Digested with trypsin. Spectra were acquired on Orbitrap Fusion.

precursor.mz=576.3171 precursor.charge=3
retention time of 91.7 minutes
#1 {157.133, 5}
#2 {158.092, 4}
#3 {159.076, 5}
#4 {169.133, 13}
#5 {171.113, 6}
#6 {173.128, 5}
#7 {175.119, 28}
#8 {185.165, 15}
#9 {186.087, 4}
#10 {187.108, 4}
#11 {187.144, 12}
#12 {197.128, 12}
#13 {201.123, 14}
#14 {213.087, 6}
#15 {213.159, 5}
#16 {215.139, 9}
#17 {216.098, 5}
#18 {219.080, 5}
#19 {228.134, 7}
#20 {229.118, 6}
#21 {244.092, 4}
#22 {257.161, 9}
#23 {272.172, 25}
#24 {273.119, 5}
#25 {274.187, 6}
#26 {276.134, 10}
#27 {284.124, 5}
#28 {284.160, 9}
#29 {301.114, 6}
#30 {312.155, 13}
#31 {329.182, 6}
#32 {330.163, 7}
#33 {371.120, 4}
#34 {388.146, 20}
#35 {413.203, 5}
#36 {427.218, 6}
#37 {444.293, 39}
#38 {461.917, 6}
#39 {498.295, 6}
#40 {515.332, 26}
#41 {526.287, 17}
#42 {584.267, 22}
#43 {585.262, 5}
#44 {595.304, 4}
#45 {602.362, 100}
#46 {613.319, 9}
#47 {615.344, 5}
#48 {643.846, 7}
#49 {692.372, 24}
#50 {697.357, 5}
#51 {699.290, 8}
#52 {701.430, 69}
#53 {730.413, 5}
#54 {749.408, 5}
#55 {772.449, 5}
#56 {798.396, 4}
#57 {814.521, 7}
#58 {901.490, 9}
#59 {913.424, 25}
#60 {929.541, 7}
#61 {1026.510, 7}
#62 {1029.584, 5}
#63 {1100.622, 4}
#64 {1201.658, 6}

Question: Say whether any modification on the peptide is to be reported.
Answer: The answer is no.

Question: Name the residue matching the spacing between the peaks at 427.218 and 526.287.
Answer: A gap of 99.069 fits valine (V), residue mass 99.068.

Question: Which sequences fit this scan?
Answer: ITDPVSGQDIVSAGIVR (confidence 99%)

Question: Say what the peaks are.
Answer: y1 175.119, y2 274.187, y4 444.293, y5 515.332, y6 602.362, y7 701.430, y8 814.521, y9 929.541, y12 1201.658, b2 215.139, b3 330.163, b4 427.218, b5 526.287, b6 613.319, b8 798.396, b9 913.424, b10 1026.510, y1-NH3 158.092, y2-NH3 257.161, b2-H2O 197.128, b3-H2O 312.155, b6-H2O 595.304, a2 187.144, a5 498.295, internal-SA 159.076, internal-GI 171.113, internal-IV-CO 185.165, internal-GQ 186.087, internal-VS 187.108, internal-DI-CO 201.123, internal-DP 213.087, internal-IV 213.159, internal-SAG 216.098, internal-DI 229.118, internal-QD 244.092, internal-SGQ 273.119, internal-PVS 284.160, internal-GQD 301.114, internal-SAGI 329.182, internal-SGQD 388.146, internal-TDPV 413.203, internal-PVSGQD 584.267
Likely interfering peptide: AGFAPGEAKENWAILR, charge 3, m/z 577.31; its peaks: b3 276.134, y6 772.449, y7 901.490, y8 1029.584, y9 1100.622